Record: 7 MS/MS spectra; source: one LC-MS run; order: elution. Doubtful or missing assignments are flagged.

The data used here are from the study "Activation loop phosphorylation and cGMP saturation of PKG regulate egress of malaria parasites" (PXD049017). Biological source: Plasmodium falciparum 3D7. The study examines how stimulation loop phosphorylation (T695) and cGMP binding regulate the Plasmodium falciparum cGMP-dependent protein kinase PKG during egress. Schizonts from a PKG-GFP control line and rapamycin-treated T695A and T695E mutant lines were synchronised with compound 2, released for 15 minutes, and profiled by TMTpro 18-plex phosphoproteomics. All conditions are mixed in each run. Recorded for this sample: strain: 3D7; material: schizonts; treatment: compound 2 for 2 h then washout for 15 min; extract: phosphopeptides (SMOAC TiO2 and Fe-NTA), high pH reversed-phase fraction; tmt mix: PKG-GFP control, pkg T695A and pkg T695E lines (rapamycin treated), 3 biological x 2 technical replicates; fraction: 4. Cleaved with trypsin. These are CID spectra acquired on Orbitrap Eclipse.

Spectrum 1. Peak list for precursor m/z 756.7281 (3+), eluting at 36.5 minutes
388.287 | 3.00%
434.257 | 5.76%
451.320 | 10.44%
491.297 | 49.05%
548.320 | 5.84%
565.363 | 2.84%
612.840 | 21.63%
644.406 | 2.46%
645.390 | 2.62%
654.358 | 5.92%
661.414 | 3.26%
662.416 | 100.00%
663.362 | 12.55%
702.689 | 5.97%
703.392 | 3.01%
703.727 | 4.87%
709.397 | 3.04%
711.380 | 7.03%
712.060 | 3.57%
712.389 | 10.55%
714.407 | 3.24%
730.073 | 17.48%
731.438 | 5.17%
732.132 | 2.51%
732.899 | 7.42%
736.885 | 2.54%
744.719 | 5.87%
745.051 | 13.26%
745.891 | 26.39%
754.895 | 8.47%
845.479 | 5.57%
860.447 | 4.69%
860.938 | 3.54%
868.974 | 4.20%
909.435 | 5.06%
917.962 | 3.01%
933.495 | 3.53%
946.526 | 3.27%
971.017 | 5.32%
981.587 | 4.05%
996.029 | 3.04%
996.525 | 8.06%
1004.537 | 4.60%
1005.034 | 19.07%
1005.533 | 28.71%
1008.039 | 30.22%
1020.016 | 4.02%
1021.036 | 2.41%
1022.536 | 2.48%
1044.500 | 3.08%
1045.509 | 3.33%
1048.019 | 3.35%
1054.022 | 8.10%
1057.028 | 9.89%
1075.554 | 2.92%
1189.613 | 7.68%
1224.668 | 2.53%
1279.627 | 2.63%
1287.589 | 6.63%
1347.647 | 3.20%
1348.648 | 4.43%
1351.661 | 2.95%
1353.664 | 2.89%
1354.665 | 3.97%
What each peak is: 434.257 (b1), 451.320 (y1), 491.297 (b3++), 548.320 (b4++), 565.363 (y2), 612.840 (b5++), 644.406 (y3-H2O), 645.390 (y3-NH3), 654.358 (b6-H2O++), 662.416 (y3), 663.362 (b6++), 711.380 (b7-H2O++), 731.438 (y4-H3PO4), 754.895 (b8-H3PO4++), 845.479 (y5-H3PO4), 860.447 (b10-H3PO4++), 868.974 (y10-H3PO4++), 909.435 (b10++), 917.962 (y10++), 946.526 (y6-H3PO4), 981.587 (b3), 1044.500 (y6), 1045.509 (y6 isotope), 1189.613 (y8-H3PO4), 1224.668 (b5), 1287.589 (y8)
Rank 1: (tmtpro)-EK(tmtpro)N(deam)NETNS(ph)PNK(tmtpro)
Estimated probability: 90%
Calculated monoisotopic mass: 2267.1616 Da
Precursor error: +0.4 ppm
Cleavages seen: 8 of 10
Protein: Heat shock protein 110 (PF3D7_0708800, Q8IC01)
Precursor neutral mass: 2267.162 Da

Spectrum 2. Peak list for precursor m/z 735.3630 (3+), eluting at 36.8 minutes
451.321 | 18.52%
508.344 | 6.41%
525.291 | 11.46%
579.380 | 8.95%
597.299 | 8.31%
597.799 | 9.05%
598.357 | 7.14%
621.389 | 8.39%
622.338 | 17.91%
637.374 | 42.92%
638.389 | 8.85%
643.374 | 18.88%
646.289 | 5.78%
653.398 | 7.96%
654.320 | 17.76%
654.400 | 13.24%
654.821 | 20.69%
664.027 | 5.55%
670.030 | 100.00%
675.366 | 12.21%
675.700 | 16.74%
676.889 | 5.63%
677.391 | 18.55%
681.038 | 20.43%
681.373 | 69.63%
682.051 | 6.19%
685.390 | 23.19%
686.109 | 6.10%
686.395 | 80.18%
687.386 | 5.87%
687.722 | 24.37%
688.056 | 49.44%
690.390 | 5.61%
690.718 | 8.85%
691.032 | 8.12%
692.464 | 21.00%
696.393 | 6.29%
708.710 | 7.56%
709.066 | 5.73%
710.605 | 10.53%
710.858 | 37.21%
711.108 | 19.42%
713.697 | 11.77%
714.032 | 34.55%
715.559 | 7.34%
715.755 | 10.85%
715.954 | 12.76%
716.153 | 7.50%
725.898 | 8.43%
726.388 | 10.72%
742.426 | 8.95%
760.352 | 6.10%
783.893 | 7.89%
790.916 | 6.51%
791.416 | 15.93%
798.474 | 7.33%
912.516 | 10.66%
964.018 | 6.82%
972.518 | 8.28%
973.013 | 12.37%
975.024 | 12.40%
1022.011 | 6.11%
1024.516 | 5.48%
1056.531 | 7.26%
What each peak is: 451.321 (y1), 525.291 (y6++), 597.299 (b8-H3PO4++), 597.799 (b8-H3PO4++ isotope), 598.357 (y2), 621.389 (y3-CH4SO), 646.289 (b8++), 654.320 (b9-H3PO4++), 654.821 (b9-H3PO4++ isotope), 685.390 (y3), 686.395 (y3 isotope), 710.858 (b10-H3PO4++), 713.697 (precursor-CH4SO+++), 714.032 (precursor-CH4SO+++ isotope), 798.474 (y4), 912.516 (y5), 1056.531 (b7-H3PO4)
Rank 1: (tmtpro)-S(ph)HEETSVHNLSM(ox)K(tmtpro) via the M+1 peak
Estimated probability: 40%
Not ruled out: (tmtpro)-SHEETS(ph)VHNLSM(ox)K(tmtpro) via the M+1 peak, 25%; (tmtpro)-SHEET(ph)SVHNLSM(ox)K(tmtpro) via the M+1 peak, 20%
The fragments leave the site open.
Protein: Uncharacterized protein (PF3D7_1014900, Q8IJP6)
Precursor neutral mass: 2203.067 Da (M+1 peak)

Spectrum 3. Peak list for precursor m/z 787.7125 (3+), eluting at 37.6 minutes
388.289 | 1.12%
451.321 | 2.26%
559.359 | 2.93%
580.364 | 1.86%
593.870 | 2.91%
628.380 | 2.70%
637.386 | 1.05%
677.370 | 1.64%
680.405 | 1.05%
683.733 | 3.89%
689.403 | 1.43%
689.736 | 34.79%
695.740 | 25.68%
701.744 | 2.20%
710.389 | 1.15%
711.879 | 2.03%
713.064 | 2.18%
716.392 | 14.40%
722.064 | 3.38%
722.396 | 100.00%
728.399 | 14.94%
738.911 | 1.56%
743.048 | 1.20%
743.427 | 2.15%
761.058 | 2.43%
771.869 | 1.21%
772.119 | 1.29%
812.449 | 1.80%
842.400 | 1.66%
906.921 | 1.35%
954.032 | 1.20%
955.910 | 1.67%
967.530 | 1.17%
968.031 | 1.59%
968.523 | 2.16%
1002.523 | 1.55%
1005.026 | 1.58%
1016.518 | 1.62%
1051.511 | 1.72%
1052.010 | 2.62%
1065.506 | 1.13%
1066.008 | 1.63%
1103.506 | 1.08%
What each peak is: 451.321 (y1), 559.359 (b4++), 580.364 (y2), 593.870 (b5-H3PO4++), 677.370 (b6-H3PO4++), 743.427 (y3), 812.449 (y4-H3PO4), 842.400 (b8-H3PO4++), 906.921 (b9-H3PO4++), 955.910 (b9++)
Rank 1: (tmtpro)-SHK(tmtpro)RS(ph)S(ph)S(ph)YEK(tmtpro)
Estimated probability: 75%
Not ruled out: (tmtpro)-S(ph)HK(tmtpro)RSS(ph)S(ph)YEK(tmtpro), 10%
The fragments leave the site open.
Protein: Pre-mRNA-splicing factor 38B, putative (PF3D7_1407300, Q8IM21)
Precursor neutral mass: 2360.116 Da

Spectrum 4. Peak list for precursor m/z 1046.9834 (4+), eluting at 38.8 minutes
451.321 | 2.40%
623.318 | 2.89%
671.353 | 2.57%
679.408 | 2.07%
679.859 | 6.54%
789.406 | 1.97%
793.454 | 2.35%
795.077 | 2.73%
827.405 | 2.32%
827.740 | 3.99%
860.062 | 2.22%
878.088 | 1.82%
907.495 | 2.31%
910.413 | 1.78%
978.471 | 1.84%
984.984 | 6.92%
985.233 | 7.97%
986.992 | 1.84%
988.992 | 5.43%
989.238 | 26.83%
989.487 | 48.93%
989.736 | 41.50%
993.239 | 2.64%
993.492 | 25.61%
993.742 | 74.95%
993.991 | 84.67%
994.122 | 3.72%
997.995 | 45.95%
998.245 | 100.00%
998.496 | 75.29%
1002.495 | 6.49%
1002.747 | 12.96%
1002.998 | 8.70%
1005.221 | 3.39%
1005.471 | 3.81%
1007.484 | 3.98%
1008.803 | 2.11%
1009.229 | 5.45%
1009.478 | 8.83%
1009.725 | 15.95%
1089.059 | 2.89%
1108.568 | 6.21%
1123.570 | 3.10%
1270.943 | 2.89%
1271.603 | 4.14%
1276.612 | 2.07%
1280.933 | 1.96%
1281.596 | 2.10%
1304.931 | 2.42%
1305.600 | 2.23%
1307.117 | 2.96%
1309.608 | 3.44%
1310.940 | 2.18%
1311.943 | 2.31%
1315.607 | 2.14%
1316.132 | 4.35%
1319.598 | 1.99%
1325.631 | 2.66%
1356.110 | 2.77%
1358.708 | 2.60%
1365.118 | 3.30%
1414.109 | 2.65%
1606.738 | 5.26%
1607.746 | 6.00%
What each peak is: 451.321 (y1), 623.318 (y8++), 671.353 (b3), 679.408 (y3), 679.859 (y9++), 793.454 (y4), 860.062 (y16+++), 907.495 (y5), 1089.059 (b13++), 1108.568 (y7), 1123.570 (b14-H3PO4++), 1358.708 (y9), 1365.118 (b18-H3PO4++), 1414.109 (b18++), 1607.746 (b11)
Rank 1: (tmtpro)-NHN(deam)YSENTLNDHK(tmtpro)S(ph)NS(ph)SDIHSNNNNNK(tmtpro)
Estimated probability: 15%
Not ruled out: (tmtpro)-N(deam)HNYSENTLNDHK(tmtpro)S(ph)NS(ph)SDIHSNNNNNK(tmtpro), 10%; (tmtpro)-NHNYSENTLNDHK(tmtpro)S(ph)NS(ph)SDIHSNNNNNK(tmtpro) via the M+1 peak, 10%; (tmtpro)-NHNYSENTLNDHK(tmtpro)S(ph)NSS(ph)DIHSNNNNNK(tmtpro) via the M+1 peak, 10%
Precursor neutral mass: 4183.904 Da

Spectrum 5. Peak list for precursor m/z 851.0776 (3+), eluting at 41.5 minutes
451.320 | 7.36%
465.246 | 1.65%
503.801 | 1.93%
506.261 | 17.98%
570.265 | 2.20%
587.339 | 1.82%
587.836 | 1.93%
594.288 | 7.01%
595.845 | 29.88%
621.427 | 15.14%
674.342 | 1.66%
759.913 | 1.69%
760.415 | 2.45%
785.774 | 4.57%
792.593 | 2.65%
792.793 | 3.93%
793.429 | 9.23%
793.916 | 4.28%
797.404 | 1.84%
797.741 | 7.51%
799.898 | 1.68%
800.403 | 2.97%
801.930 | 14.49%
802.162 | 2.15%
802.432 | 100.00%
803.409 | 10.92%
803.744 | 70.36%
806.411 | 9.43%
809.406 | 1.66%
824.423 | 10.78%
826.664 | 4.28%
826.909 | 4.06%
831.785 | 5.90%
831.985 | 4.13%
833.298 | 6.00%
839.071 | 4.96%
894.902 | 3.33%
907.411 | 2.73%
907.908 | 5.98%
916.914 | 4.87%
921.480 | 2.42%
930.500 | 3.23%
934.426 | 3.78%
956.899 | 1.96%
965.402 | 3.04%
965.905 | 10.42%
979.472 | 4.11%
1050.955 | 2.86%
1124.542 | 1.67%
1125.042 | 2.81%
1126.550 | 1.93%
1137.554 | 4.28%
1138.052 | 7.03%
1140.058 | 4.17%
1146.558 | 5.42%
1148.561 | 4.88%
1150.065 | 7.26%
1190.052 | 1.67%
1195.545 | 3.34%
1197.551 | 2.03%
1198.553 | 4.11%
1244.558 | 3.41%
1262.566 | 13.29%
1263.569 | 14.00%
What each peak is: 451.320 (y1), 465.246 (b1), 503.801 (y6++), 570.265 (int. PSRND), 594.288 (b2), 595.845 (y8++), 621.427 (y3), 759.913 (y12-H3PO4++), 760.415 (y12-H3PO4++ isotope), 799.898 (y12-H2O++), 800.403 (y12-H2O++ isotope), 934.426 (b5), 965.402 (b14++), 965.905 (b14++ isotope), 1262.566 (b9-H3PO4), 1263.569 (b9-H3PO4 isotope)
Rank 1: (tmtpro)-C(cam)EPNEGSTT(ph)PSRNDGIK(tmtpro) via the M+1 peak
Estimated probability: 40%
Not ruled out: (tmtpro)-C(cam)EPNEGS(ph)TTPSRNDGIK(tmtpro) via the M+1 peak, 35%; (tmtpro)-C(cam)EPNEGST(ph)TPSRNDGIK(tmtpro) via the M+1 peak, 15%
The fragments leave the site open.
Protein: SNF2 helicase, putative (PF3D7_0624600, C6KT82)
Precursor neutral mass: 2550.211 Da (M+1 peak)

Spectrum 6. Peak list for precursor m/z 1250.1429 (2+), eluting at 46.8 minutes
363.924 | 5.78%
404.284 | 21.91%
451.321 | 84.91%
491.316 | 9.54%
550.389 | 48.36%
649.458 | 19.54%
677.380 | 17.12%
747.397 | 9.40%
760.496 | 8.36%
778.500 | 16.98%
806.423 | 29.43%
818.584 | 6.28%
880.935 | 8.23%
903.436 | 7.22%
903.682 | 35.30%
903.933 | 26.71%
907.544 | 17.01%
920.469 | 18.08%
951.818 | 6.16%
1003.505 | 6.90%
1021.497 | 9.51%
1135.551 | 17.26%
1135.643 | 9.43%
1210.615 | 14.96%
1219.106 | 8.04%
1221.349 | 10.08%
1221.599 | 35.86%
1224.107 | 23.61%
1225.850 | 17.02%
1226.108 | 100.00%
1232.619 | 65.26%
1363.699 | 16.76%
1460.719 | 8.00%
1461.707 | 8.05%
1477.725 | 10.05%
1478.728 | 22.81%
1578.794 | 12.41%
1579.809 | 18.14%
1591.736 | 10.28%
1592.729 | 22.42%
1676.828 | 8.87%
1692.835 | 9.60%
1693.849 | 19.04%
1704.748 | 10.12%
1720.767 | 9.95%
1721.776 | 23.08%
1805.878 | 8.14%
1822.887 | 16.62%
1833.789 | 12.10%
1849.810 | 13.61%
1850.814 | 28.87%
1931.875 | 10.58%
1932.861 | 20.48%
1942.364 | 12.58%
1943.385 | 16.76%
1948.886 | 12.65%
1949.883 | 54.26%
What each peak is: 404.284 (b1), 451.321 (y1), 491.316 (b2), 550.389 (y2), 649.458 (y3), 677.380 (b4), 760.496 (y4-H2O), 778.500 (y4), 806.423 (b5), 903.436 (b6-NH3), 907.544 (y5), 920.469 (b6), 1003.505 (b7-H2O), 1135.551 (b8), 1135.643 (y7), 1363.699 (y9), 1460.719 (y10-NH3), 1578.794 (y11), 1579.809 (y11 isotope), 1591.736 (b12), 1592.729 (b12 isotope), 1692.835 (y12), 1693.849 (y12 isotope), 1720.767 (b13), 1721.776 (b13 isotope), 1849.810 (b14), 1850.814 (b14 isotope), 1931.875 (b15-NH3), 1948.886 (b15), 1949.883 (b15 isotope)
Rank 1: (tmtpro)-VSGEENTNNNNNEEVVK(tmtpro) via the M+1 peak
Estimated probability: 99%
Calculated monoisotopic mass: 2497.2542 Da
Cleavages seen: 12 of 16
Protein: RNA helicase (PF3D7_1459000, Q8IKP1)
Precursor neutral mass: 2498.271 Da (M+1 peak)

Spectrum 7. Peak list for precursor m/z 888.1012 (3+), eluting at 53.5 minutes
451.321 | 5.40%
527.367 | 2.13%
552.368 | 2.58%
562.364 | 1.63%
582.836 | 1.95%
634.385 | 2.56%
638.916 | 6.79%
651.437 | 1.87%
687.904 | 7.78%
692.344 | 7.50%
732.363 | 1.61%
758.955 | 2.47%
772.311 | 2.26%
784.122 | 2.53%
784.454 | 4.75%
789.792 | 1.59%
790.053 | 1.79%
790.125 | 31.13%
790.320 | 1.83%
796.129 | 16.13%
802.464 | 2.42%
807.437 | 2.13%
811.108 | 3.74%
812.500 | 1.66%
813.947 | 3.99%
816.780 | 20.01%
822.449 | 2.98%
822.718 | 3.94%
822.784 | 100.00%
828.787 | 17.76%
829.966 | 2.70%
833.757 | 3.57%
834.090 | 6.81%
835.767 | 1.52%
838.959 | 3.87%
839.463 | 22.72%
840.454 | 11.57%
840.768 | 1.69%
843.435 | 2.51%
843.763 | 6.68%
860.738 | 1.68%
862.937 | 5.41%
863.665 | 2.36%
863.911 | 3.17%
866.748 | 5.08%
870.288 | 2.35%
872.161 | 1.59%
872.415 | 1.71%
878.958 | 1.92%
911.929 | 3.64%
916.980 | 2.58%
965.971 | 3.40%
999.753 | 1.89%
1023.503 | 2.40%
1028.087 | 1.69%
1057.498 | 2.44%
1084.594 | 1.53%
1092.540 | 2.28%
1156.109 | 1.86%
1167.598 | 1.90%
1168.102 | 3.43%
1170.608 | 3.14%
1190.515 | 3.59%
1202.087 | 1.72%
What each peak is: 451.321 (y1), 562.364 (b2), 582.836 (y4++), 634.385 (y3-H3PO4), 638.916 (y6-H3PO4++), 687.904 (y6++), 732.363 (y3), 822.449 (b4-H2O), 840.454 (b4), 862.937 (y9-H3PO4++), 911.929 (y9++), 916.980 (b10-H3PO4++), 965.971 (b10++), 1057.498 (b12-H3PO4++), 1190.515 (b7-H3PO4)
Rank 1: (tmtpro)-TRYDS(ph)NS(ph)PIK(tmtpro)NS(ph)K(tmtpro)
Estimated probability: 95%
Calculated monoisotopic mass: 2661.2788 Da
Precursor error: +1.1 ppm
Cleavages seen: 6 of 12
Protein: Uncharacterized protein (PF3D7_1339700, A0A5K1K969)
Precursor neutral mass: 2661.282 Da